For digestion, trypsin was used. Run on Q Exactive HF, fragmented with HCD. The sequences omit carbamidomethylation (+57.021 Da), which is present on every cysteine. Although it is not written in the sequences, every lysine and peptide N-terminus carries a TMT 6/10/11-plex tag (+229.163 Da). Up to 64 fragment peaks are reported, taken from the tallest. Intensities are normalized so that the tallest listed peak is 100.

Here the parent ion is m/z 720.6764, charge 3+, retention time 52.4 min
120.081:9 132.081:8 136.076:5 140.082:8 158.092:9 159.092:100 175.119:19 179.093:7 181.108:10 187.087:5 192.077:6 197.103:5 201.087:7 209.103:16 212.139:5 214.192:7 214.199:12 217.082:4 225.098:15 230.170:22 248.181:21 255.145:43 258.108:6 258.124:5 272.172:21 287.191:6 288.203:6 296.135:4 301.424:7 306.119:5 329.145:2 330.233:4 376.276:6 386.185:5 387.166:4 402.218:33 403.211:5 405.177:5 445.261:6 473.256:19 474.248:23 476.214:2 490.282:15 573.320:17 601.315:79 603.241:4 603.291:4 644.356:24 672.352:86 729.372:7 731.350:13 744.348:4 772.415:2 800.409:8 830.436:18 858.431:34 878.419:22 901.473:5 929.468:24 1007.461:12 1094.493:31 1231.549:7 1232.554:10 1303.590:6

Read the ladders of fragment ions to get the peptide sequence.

The precursor, m/z 720.6764 with charge state 3+, has neutral mass 2159.007 Da.

y series read C-terminus first; origin at water plus a proton (19.018):
y1 175.119: +156.101 = R
y2 272.172: +97.053 = P
y3 403.211: +131.039 = M
y4 474.248: +71.037 = A
y5 603.291: +129.043 = E
y? 731.350: +128.059 = a gap consistent with Q, or A + G
y? 878.419: +147.069 = F
y? 1007.461: +129.042 = E
y? 1094.493: +87.032 = S
y? 1231.549: +137.056 = H
Beyond the last y ion, up to the whole peptide (MH+): 928.47 = unidentified residues

b-ion ladder, read starting at the N-terminus, from a single proton (1.007):
b1 287.191: +286.184 = G with the terminal +229.16
b2 402.218: +115.027 = D
b3 473.256: +71.038 = A
b4 601.315: +128.059 = Q
b5 672.352: +71.037 = A
b6 858.431: +186.079 = W
b7 929.468: +71.037 = A

Together the steps give GDAQAWAHSEF<128.059>EAMPR, with each open stretch written as its mass.

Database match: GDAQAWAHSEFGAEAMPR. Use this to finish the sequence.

- GA: calculated 128.059, observed 128.059
Peptide mass: 2159.006 Da (calculated).

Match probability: 99%
Peak assignments:
imm(F): 120.081
y1-NH3: 158.092
imm(W): 159.092
y1: 175.119
internal AH-CO: 181.108
internal HS-CO: 197.103
internal AE: 201.087
internal AH: 209.103
internal SE: 217.082
internal HS: 225.098
whole tag: 230.170
y2-NH3: 255.145
internal GAE: 258.108
internal AW: 258.124
y2: 272.172
b1: 287.191
internal AHS: 296.135
internal GAEA: 329.145
y3-NH3: 386.185
b2: 402.218
y3: 403.211
internal EFGA: 405.177
a3: 445.261
b3: 473.256
y4: 474.248
a4: 573.320
b4: 601.315
y5: 603.291
a5: 644.356
b5: 672.352
y7: 731.350
a6: 830.436
b6: 858.431
y8: 878.419
a7: 901.473
b7: 929.468
y9: 1007.461
y10: 1094.493
y11: 1231.549
y11 13C: 1232.554